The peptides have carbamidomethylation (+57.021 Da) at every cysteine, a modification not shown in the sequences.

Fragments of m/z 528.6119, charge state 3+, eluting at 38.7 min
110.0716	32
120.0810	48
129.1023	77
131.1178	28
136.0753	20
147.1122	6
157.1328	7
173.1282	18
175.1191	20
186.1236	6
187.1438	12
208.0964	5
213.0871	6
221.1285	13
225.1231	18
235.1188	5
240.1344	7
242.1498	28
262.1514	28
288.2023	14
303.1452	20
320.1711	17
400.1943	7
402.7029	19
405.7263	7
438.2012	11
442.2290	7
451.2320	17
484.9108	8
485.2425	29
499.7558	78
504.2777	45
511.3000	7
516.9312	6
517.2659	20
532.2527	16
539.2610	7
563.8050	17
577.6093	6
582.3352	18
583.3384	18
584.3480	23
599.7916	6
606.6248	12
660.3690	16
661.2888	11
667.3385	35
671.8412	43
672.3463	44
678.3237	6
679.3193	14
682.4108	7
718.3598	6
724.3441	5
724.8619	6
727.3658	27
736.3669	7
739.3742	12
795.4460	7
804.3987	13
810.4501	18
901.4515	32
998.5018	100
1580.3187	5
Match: IQSEKPPHYLESR (99%)
Chemical formula: C70H110N20O22
Mass error: +2.2 ppm
Protein: Insulin-degrading enzyme (IDE, P14735)
Observed mass: 1582.814 Da
Residues the ladder does not order: I1-Q2, S3-E4, L10-E11
What each peak is: immonium H at 110.0716, immonium Y at 136.0753, y1 at 175.1191, b2-NH3 at 225.1231, int. PH at 235.1188, b2 at 242.1498, y2 at 262.1514, y6++ at 402.7029, y7-H2O++ at 442.2290, y7++ at 451.2320, y8++ at 499.7558, y4 at 504.2777, y9++ at 563.8050, y5 at 667.3385, y11++ at 671.8412, y11++ isotope at 672.3463, y6 at 804.3987, y7 at 901.4515, y8 at 998.5018

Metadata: This sample is of Homo sapiens origin. Fragmented using HCD.